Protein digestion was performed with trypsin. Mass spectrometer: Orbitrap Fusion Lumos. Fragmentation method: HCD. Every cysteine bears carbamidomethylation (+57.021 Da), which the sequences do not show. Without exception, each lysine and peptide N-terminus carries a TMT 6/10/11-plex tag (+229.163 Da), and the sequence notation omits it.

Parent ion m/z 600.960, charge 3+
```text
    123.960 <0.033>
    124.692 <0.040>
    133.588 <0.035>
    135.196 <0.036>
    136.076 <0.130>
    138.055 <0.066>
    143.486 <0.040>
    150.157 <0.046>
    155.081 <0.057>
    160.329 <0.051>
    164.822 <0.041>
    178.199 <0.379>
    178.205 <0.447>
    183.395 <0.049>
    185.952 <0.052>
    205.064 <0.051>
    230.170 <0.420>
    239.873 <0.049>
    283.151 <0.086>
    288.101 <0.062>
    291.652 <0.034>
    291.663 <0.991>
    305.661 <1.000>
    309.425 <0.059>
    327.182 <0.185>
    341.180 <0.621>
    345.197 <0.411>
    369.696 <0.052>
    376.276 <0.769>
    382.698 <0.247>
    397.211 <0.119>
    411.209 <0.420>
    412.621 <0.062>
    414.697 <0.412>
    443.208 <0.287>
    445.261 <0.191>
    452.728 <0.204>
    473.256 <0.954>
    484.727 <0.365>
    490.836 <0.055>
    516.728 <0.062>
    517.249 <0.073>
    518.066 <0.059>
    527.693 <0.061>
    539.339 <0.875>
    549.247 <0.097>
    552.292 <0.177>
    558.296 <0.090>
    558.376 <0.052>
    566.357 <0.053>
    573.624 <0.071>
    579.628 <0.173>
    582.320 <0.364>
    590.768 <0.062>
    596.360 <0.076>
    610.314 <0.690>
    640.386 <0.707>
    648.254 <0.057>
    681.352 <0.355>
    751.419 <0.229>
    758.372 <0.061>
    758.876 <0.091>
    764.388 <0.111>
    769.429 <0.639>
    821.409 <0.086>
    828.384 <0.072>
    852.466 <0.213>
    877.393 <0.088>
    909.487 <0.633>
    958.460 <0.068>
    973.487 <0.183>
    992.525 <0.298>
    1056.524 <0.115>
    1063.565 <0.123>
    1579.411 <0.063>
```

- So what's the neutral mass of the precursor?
  First m/z − 1.00728, then × 3: 1799.858 Da.

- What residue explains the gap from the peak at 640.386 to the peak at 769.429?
  The observed gap, 129.043, agrees with the residue mass of glutamate (E), 129.043.

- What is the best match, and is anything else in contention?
  DQHAM[Oxidation]GM[Oxidation]ETYK (0.99)

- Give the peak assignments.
  376.276 = y1, 539.339 = y2, 640.386 = y3, 769.429 = y4, 973.487 = y6, 345.197 = b1, 473.256 = b2, 610.314 = b3, 305.661 = b3²⁺, 681.352 = b4, 341.180 = b4²⁺, 828.384 = b5, 414.697 = b5²⁺, 443.208 = b6²⁺, 516.728 = b7²⁺, 751.419 = y4-H2O, 852.466 = y5-CH4SO, 909.487 = y6-CH4SO, 1056.524 = y7-CH4SO, 764.388 = b5-CH4SO, 821.409 = b6-CH4SO, 445.261 = a2, 582.320 = a3, 579.628 = precursor-CH4SO³⁺, 205.064 = int. M[Oxidation]G, 136.076 = Imm-Y, 230.170 = tag ion

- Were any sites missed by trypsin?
  It has none.

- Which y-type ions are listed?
  y1, y2, y3, y4 and y6.

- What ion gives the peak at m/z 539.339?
  The peak at m/z 539.339 is y2: the last 2 residues (YK), charge 1+.